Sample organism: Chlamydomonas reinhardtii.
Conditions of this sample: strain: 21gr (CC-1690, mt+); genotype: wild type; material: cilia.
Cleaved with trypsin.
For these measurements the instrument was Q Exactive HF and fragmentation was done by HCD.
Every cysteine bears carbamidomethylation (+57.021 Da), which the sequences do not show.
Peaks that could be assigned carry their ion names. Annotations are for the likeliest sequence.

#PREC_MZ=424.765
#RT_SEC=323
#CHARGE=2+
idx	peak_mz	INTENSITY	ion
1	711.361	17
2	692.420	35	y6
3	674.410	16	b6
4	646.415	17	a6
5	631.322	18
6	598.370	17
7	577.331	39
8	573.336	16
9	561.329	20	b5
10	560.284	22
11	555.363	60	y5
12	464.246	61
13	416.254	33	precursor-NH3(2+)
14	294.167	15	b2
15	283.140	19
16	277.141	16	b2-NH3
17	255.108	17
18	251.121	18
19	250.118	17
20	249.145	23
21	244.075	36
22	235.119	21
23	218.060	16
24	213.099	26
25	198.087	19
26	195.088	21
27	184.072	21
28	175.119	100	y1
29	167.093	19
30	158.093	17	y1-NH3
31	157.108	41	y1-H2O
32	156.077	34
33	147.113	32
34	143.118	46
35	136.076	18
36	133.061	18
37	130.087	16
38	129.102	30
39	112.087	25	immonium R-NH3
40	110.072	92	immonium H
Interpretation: RHPGLLR
P(correct): 0.99
Formula: C37H65N15O8; Backbone bonds with an ion: 4 of 6; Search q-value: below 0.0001